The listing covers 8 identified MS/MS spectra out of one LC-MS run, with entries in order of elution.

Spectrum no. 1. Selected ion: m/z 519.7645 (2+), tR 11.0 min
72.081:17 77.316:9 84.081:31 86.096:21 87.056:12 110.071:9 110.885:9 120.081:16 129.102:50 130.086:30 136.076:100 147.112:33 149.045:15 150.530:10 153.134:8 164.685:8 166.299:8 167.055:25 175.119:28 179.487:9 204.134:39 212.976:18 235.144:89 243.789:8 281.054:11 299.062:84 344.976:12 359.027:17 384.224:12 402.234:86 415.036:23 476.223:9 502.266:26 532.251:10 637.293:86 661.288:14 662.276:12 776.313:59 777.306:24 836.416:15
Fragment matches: y1 147.112 | y2 204.134 | y4 402.234 | y7 836.416 | b5 637.293 | y1-H2O 129.102 | y1-NH3 130.086 | y4-H2O 384.224 | int. YRDP 532.251 | imm(K-NH3) 84.081 | imm(Y) 136.076
Assignment: TTYRDPTGK
Posterior probability: 95%
Lower-ranked matches: none in contention
Calculated monoisotopic mass: 1037.5142 Da | Explained intensity: 45% | Protein: Nudix hydrolase 5 (NUDT5, A0AAA9TPZ1) | Protein positions: 33-41 | Organism: Bos taurus

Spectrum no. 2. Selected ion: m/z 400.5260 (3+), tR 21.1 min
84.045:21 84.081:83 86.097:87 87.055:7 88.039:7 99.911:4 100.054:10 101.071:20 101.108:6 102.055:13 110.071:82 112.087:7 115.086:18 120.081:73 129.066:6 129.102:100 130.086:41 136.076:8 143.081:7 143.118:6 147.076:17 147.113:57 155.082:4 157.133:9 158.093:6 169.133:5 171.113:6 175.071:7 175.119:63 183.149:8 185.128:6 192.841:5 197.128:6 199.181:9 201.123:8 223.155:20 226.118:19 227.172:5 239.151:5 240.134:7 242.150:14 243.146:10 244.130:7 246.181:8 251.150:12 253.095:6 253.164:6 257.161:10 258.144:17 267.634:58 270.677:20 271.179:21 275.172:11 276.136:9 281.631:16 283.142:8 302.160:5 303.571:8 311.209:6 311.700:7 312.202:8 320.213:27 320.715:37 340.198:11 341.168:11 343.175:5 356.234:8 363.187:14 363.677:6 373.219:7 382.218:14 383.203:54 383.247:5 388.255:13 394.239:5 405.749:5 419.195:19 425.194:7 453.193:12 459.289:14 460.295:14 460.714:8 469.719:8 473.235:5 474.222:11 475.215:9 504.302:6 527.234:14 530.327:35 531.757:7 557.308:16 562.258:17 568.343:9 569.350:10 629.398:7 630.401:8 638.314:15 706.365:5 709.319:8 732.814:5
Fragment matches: y1 147.113 | y3 363.187 | y5 638.314 | y7^2+ 475.215 | y8^2+ 531.757 | b2 251.150 | b3 425.194 | b4 562.258 | b4^2+ 281.631 | b5 709.319 | b6^2+ 419.195 | b7^2+ 469.719 | b8^2+ 527.234 | y1-H2O 129.102 | y1-NH3 130.086 | y2-H2O 244.130 | y4-H2O 473.235 | y4-NH3 474.222 | b7-H2O^2+ 460.714 | a2 223.155 | imm(Q-NH3) 84.045 | imm(K-NH3) 84.081 | imm(L/I) 86.097 | imm(D) 88.039 | imm(Q) 101.071 | imm(K) 101.108 | imm(H) 110.071 | imm(F) 120.081
Assignment: HIC(pam)HFQTDK
Posterior probability: 99%
Lower-ranked matches: none in contention
Calculated monoisotopic mass: 1198.5553 Da | Explained intensity: 47% | Protein: Dipeptidyl peptidase 4 (DPP4, P81425) | Protein positions: 382-390 | Organism: Bos taurus

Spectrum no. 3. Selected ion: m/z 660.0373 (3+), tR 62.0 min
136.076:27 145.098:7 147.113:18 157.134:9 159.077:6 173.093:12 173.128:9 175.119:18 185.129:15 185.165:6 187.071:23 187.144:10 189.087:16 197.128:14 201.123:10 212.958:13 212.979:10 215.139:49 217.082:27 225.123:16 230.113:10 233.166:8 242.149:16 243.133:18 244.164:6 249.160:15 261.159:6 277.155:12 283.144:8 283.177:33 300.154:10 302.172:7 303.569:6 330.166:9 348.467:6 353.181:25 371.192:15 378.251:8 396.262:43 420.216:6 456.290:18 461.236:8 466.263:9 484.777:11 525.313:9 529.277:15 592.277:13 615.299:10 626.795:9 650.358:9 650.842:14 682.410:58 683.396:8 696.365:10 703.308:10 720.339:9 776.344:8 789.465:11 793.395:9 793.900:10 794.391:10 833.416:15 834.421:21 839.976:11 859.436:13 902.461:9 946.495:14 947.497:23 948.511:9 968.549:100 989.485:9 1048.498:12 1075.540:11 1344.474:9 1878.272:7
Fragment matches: y1 175.119 | y4 456.290 | y9 968.549 | y9^2+ 484.777 | y13^2+ 682.410 | y15^2+ 789.465 | y16^2+ 839.976 | b2 187.071 | b3 300.154 | b6 615.299 | b14-H2O^2+ 696.365 | a2 159.077 | int. PGK 283.177 | int. STI 302.172 | int. LTD 330.166 | int. PGKI 396.262
Assignment: GELTDVPGKIPNSTIPALR
Posterior probability: 90%
Lower-ranked matches: none in contention
Calculated monoisotopic mass: 1977.0895 Da | Explained intensity: 34% | Protein: Lysophospholipid acyltransferase 5 (LPCAT3, Q3SZL3) | Protein positions: 212-230 | Organism: Bos taurus

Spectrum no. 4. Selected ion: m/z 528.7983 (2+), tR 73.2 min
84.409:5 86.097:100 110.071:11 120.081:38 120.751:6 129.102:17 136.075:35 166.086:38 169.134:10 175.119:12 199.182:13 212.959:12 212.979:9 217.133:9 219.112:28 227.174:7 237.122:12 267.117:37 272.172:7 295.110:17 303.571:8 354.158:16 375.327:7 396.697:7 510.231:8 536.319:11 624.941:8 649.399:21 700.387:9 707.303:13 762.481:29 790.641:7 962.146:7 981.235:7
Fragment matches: y1 175.119 | y4 536.319 | y5 649.399 | y6 762.481 | b2 295.110 | a2 267.117 | int. II-CO 199.182 | int. II 227.174 | imm(L/I) 86.097 | imm(F) 120.081 | imm(Y) 136.075
Assignment: YMIILFTR
Posterior probability: 95%
Lower-ranked matches: none in contention
Calculated monoisotopic mass: 1055.5838 Da | Explained intensity: 55%

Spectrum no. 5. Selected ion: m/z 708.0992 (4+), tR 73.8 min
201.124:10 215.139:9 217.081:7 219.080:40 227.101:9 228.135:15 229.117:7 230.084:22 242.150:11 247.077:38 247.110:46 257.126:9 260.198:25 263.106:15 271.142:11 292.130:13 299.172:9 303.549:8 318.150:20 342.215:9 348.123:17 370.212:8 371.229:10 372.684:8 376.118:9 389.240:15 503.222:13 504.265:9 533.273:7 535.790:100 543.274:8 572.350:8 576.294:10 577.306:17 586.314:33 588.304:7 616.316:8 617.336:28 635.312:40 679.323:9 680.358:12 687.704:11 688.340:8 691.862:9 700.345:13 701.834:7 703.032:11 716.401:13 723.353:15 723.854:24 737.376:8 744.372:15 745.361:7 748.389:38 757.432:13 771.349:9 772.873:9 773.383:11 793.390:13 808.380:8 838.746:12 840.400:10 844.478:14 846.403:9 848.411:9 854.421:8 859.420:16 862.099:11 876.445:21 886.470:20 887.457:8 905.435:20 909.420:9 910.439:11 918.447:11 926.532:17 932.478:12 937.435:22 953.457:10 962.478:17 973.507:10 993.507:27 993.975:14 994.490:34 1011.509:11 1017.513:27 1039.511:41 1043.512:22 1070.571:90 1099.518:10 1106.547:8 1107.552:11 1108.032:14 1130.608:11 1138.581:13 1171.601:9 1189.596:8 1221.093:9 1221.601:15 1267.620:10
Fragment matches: y2 260.198 | y3 389.240 | y4 504.265 | y5 635.312 | y6 748.389 | y7 876.445 | y8 1039.511 | y9 1138.581 | y10 1267.620 | y13^2+ 840.400 | y15^2+ 937.435 | y16^2+ 993.975 | y17^2+ 1043.512 | y18^2+ 1107.552 | b2 247.110 | b3 318.150 | b6 503.222 | b7 616.316 | b8 744.372 | b16^2+ 846.403 | b22^2+ 1221.093 | y3-H2O 371.229 | y7-NH3 859.420 | y15-CH4SO^2+ 905.435 | y17-CH4SO^2+ 1011.509 | b15-H2O^2+ 772.873 | b15-NH3^2+ 773.383 | int. GGL 228.135 | int. AAGG 257.126 | int. GLQ 299.172 | int. MDE 376.118 | b22^2+ isotope 1221.601
Assignment: VM(ox)AAGGLQVLGHM(ox)HQEVYQIMDEIK
Posterior probability: 99%
Lower-ranked matches: none in contention
Calculated monoisotopic mass: 2828.3659 Da | Explained intensity: 34% | Protein: Alanine--glyoxylate aminotransferase (AGXT, A7MBF1) | Protein positions: 59-83 | Organism: Bos taurus

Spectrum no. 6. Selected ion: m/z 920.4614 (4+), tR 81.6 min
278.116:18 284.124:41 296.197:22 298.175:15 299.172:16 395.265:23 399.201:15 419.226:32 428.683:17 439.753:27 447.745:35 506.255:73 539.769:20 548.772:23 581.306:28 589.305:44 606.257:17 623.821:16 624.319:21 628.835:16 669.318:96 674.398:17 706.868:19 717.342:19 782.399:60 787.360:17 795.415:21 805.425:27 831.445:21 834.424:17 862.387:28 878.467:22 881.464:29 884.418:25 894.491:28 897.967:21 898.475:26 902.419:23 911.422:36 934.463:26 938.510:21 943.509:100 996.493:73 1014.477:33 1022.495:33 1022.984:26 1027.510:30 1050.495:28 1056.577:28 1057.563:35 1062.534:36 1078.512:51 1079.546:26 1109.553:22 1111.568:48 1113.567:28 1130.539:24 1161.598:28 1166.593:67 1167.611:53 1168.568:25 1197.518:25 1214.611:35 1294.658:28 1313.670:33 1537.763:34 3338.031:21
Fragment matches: y4 419.226 | y5 506.255 | y6 669.318 | y7 782.399 | y8 881.464 | y9 996.493 | y11 1166.593 | y12 1294.658 | y14 1537.763 | y18^2+ 1022.495 | b7^2+ 439.753 | b9-H2O 1062.534 | b10-H2O 1161.598 | b10-H2O^2+ 581.306 | int. QGI 299.172
Assignment: HQC(pam)LLLVDSVASLGGAPVYM(ox)DQQGIDVLYSGSQK
Posterior probability: 85%
Lower-ranked matches: anything else - 15%
Calculated monoisotopic mass: 3677.8069 Da | Explained intensity: 32% | Protein: Alanine--glyoxylate aminotransferase (AGXT, A7MBF1) | Protein positions: 198-231 | Organism: Bos taurus

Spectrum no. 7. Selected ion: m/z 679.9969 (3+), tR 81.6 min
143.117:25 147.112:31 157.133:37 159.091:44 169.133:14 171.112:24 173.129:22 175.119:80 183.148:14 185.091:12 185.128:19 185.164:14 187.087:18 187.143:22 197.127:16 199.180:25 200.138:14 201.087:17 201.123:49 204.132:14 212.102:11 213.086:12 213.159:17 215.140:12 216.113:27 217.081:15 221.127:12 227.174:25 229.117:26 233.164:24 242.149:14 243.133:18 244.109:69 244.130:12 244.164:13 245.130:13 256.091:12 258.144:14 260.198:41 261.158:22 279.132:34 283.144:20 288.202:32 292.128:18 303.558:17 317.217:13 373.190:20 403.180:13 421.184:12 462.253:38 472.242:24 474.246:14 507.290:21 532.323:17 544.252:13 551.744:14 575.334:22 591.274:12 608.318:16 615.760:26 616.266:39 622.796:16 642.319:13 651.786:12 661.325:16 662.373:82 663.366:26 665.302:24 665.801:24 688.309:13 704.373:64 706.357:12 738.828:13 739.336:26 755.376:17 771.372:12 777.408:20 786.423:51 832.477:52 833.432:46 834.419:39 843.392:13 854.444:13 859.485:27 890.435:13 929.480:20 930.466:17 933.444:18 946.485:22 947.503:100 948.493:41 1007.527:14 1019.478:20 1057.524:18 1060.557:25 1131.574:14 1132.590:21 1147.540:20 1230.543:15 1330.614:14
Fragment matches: y1 147.112 | y2 260.198 | y4 462.253 | y5 575.334 | y6 662.373 | y8 832.477 | y9 947.503 | b2 244.109 | y9-H2O 929.480 | y9-NH3 930.466 | a2 216.113 | int. GIS 258.144 | int. SISD 403.180 | imm(W) 159.091
Assignment: GWFDSEGQALDGISISDLK
Posterior probability: 90%
Lower-ranked matches: none in contention
Calculated monoisotopic mass: 2036.9691 Da | Explained intensity: 24% | Protein: Replication protein A subunit (RPA1, Q0VCV0) | Protein positions: 413-431 | Organism: Bos taurus

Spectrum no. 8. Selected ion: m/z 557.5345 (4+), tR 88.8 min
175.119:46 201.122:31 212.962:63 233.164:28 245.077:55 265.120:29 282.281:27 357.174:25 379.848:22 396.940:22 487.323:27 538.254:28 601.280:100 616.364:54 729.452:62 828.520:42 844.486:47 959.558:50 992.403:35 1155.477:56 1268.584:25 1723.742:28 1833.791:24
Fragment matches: y4 487.323 | y5 616.364 | y6 729.452 | y7 828.520 | y8 959.558 | b5 601.280 | b8 992.403 | b9 1155.477 | b10 1268.584 | int. ED 245.077 | int. IEN 357.174
Assignment: KLEDDFDEYIMVIENIIK
Posterior probability: 90%
Lower-ranked matches: none in contention
Calculated monoisotopic mass: 2226.1130 Da | Explained intensity: 57% | Protein: Complement C3 (C3, Q2UVX4) | Protein positions: 1551-1568 | Organism: Bos taurus

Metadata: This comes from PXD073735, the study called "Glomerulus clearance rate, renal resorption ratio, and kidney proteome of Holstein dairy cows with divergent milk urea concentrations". The material is from Bos taurus. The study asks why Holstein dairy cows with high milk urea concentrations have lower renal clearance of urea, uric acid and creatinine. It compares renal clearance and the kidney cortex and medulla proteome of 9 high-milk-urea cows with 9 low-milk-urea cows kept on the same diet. Recorded for this sample: strain: German Holstein; material: kidney cortex and medulla; medium: total mixed ration, 15% crude protein. The peptides result from digestion with trypsin. Measurements were performed with Q Exactive HF as the instrument.